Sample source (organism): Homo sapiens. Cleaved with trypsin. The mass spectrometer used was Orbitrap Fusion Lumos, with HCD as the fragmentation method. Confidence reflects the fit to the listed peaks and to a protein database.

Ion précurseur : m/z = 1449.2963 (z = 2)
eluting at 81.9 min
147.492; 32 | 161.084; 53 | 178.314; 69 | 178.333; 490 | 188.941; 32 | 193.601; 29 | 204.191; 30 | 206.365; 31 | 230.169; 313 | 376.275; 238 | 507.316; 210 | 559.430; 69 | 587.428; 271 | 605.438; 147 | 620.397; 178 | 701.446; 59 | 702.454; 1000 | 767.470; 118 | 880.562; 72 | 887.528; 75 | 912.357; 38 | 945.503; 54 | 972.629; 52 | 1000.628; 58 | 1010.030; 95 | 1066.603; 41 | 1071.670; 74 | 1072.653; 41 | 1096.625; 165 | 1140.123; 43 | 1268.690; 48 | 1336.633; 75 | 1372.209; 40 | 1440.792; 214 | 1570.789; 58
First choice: [+229.1629]-K[+229.1629]N[+0.9840]GQLAASVETAGDSELFLMK[+229.1629]
Reliability: near certain
PTMs: a TMT 6/10/11-plex tag on the N-terminus, a TMT 6/10/11-plex tag on K1, deamidation on N2 and a TMT 6/10/11-plex tag on K21 | Formula: C119[13C]12H216N27[15N]3O40S | Theoretical neutral mass: 2896.5824 Da | Precursor mass error: -1.5 ppm | Explained intensity: 68% | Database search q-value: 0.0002 | Protein's organism: Homo sapiens
Ions assigned: whole tag 230.169; y1+ 376.275; y2+ 507.316; a1+ 559.430; b1+ 587.428; y3+ 620.397; b2+ 702.454; y4+ 767.470; y5+ 880.562; b4+ 887.528; a5+ 972.629; b5+ 1000.628; b6+ 1071.670; y7+ 1096.625; y9+ 1268.690; p-NH3++ 1440.792